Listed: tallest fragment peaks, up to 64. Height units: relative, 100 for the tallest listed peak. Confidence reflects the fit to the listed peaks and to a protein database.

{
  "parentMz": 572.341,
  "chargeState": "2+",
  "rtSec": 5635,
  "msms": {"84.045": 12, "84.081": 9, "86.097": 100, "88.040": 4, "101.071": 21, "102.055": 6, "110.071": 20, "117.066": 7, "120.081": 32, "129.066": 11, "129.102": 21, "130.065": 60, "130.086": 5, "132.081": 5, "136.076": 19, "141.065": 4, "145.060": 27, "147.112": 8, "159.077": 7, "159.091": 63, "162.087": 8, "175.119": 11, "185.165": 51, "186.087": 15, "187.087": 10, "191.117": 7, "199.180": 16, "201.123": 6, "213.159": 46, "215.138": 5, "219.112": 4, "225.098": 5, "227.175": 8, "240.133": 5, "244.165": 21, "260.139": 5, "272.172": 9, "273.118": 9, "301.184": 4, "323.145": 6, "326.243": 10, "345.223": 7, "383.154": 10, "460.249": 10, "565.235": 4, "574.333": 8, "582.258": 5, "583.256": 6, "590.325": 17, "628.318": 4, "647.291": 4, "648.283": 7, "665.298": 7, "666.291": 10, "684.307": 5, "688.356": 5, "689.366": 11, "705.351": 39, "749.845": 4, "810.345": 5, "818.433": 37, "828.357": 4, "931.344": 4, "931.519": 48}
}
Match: VIILDSIQSR (confidence 0.99)
Modified residues: none | Formula: C50H90N14O16 | Calculated monoisotopic mass: 1142.6659 Da | Observed mass: 1142.667 Da | Residues the ladder does not order: V1-I2, S6-S9
Peaks accounted for:
84.045	Imm-Q-NH3
86.097	Imm-L/I
88.040	Imm-D
101.071	Imm-Q
175.119	y1
185.165	a2
213.159	b2
326.243	b3
590.325	y5
705.351	y6
818.433	y7
931.519	y8

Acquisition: Sample from Arabidopsis thaliana. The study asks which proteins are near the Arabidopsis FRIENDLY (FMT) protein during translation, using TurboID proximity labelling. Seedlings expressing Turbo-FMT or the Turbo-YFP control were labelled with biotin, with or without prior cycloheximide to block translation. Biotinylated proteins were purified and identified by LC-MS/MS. The sample: material: seedlings; time: 8 days growth, 6 h biotin labelling; medium: liquid medium; extract: streptavidin-purified biotinylated proteins, on-bead trypsin digest. For digestion, trypsin was used. Instrument = Q Exactive Plus.